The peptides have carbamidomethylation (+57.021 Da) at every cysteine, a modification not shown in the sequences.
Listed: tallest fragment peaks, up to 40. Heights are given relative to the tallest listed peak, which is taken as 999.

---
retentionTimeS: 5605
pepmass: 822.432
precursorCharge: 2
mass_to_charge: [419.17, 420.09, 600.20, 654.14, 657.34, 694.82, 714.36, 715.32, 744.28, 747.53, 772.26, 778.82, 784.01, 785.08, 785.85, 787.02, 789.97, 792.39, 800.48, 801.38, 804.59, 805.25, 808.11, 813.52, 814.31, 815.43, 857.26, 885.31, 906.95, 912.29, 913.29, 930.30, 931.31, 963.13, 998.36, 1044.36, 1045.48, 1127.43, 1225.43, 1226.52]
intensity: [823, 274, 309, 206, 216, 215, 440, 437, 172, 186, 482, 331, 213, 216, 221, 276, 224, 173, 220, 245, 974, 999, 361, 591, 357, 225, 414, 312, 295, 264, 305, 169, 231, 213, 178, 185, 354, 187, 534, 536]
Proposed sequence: (pyro)-QFNNIGATTPVVPFR
Assignment confidence: 0.90
Mods: cyclisation to pyroglutamate on the N-terminus
Theoretical neutral mass: 1642.8467 Da
Share of listed intensity explained: 30%
Backbone bonds with an ion: 5 of 14
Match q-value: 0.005
Residues the ladder does not order: Q1-I5, A7-T8, P10-V12, P13-R15
Marked peaks: y3 419.17 | precursor-18^2 813.52 | b12 1225.43 | y6 714.36 | b5 600.20 | y3 isotope 420.09 | b9-18 912.29 | a8 801.38 | y7 815.43 | b6 657.34 | b9 930.30

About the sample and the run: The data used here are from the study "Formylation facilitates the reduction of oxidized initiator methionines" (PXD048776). The sample comes from Escherichia coli. Sample details: method: C18 nanoLC, Orbitrap Fusion Lumos, positive mode, DDA CID. Peptides were produced with trypsin as the protease. Fragmentation type: CID. Expect fragment mass errors of up to 0.5 m/z.